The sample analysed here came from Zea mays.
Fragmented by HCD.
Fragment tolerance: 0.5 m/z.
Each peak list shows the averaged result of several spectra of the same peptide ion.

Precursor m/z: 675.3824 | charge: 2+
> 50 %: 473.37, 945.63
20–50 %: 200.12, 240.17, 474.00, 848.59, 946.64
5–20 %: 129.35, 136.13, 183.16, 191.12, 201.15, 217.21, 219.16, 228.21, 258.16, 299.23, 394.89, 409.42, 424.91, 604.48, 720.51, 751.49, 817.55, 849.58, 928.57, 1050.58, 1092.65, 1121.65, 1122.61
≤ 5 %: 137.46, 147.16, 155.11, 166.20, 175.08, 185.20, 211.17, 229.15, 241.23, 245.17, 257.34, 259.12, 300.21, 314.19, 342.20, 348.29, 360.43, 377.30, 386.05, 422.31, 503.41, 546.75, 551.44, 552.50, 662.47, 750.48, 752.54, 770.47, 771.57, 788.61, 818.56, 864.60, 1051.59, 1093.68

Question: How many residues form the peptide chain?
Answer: A total of 12 residues.

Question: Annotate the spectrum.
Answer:
- 147.16: y(1)
- 503.41: y(4)
- 604.48: y(5)
- 751.49: y(6)
- 848.59: y(7)
- 424.91: y(7)++
- 945.63: y(8)
- 473.37: y(8)++
- 1092.65: y(9)
- 258.16: b(3)
- 928.57: y(8)-NH3
- 240.17: b(3)-H2O
- 377.30: a(4)
- 752.54: y(6) M+1
- 849.58: y(7) M+1
- 946.64: y(8) M+1
- 1093.68: y(9) M+1

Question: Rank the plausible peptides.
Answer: GSIFPPFTSIRK
Probability correct: 99%
Alternatives: none in contention

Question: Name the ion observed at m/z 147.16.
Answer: At m/z 147.16: y(1), corresponding to the last residue (K), charge 1+.

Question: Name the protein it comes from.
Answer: NADP-dependent malic enzyme, chloroplastic (MOD1, P16243), residues 580 to 591.

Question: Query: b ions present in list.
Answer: b3.